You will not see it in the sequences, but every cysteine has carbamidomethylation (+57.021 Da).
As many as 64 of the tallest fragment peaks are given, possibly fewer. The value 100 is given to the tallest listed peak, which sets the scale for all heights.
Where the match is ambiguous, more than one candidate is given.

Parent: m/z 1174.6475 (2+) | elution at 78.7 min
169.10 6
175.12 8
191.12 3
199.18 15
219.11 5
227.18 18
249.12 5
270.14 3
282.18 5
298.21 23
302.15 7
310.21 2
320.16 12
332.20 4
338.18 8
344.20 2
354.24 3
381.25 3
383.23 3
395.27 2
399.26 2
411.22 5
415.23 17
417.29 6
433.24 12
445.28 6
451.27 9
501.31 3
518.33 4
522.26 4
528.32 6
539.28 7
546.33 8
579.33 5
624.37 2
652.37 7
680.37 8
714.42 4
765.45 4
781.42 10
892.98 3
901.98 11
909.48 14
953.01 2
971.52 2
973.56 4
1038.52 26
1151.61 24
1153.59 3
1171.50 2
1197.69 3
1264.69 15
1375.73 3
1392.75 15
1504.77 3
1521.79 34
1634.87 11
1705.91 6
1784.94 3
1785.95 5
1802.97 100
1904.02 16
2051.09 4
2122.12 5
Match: IIAFTPAIEQLIEQTTQLYR
Assignment confidence: 0.99
Mods: none
Formula: C108H174N26O32
Bond coverage: 18 of 19
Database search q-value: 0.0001
Source protein: Slr0023 protein (slr0023, Q55441)
Species: Synechocystis sp.
Residues the ladder does not order: none
Peak annotations:
169.10 → int. PA
175.12 → y1
191.12 → int. AF-28
199.18 → a2
219.11 → int. AF
227.18 → b2
249.12 → int. FT
270.14 → int. TPA
282.18 → int. PAI
298.21 → b3
302.15 → int. AFT-18
320.16 → int. AFT
332.20 → int. IAF
338.18 → y2
383.23 → int. TPAI
411.22 → int. PAIE
417.29 → a4
433.24 → int. IAFT
445.28 → b4
451.27 → y3
518.33 → a5
528.32 → b5-18
539.28 → int. PAIEQ
546.33 → b5
579.33 → y4
652.37 → int. PAIEQL
680.37 → y5
714.42 → b7
781.42 → y6
892.98 → y15-18(2+)
901.98 → y15(2+)
909.48 → y7
1038.52 → y8
1151.61 → y9
1197.69 → b11
1264.69 → y10
1375.73 → y11-17
1392.75 → y11
1504.77 → y12-17
1521.79 → y12
1634.87 → y13
1705.91 → y14
1784.94 → y15-18
1785.95 → y15-17
1802.97 → y15
1904.02 → y16
2051.09 → y17
2122.12 → y18

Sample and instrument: The sample is from Synechocystis sp. PCC 6803 substr. GT-I. Sample details: strain: PCC 6803 substrain GT-I; material: cells; medium: BG-11; setting: turbidostat photobioreactor, artificial day-night light regime, 7% CO2. Enzymatic digestion was performed using trypsin. Instrument used: Q Exactive HF. Fragmentation used: HCD.